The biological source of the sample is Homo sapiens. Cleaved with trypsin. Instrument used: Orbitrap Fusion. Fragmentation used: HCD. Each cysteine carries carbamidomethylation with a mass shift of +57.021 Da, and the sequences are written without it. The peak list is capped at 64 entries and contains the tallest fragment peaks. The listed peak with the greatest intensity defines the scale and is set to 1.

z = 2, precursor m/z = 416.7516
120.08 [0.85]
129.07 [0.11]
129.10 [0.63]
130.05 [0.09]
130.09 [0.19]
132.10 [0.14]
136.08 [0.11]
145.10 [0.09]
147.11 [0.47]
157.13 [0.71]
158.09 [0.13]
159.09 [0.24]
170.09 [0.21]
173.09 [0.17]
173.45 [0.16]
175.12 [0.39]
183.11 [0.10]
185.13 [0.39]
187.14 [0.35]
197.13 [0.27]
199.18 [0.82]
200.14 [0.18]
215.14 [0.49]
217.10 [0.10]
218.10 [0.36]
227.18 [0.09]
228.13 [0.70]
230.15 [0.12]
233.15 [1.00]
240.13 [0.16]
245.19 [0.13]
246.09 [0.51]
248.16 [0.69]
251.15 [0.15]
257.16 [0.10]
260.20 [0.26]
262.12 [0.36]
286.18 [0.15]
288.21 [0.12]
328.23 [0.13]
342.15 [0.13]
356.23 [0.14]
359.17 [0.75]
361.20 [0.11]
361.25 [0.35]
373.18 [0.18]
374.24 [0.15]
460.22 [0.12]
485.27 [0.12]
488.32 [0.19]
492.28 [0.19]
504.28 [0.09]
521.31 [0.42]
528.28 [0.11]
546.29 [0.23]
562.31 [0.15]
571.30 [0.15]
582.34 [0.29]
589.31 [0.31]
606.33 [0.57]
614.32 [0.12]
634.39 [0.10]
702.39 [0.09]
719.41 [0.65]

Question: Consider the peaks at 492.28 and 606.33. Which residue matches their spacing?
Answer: The two peaks differ by 114.05; this matches asparagine (N), residue mass 114.04.

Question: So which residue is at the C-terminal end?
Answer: Lysine, K.

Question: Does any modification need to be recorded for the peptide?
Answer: Modifications to report: none.

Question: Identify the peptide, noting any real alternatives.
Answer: ILNMLTK
Est. probability: 99%
Other possibilities: none

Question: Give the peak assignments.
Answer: 129.10: y1-H2O | 130.09: y1-NH3 | 147.11: y1 | 199.18: a2 | 227.18: b2 | 230.15: y2-H2O | 248.16: y2 | 359.17: internal LNM | 361.25: y3 | 460.22: internal NMLT | 492.28: y4 | 589.31: y5-NH3 | 606.33: y5 | 702.39: y6-NH3 | 719.41: y6

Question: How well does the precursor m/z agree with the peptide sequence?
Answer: The m/z calculates to 416.7517, so the error is -0.2 ppm.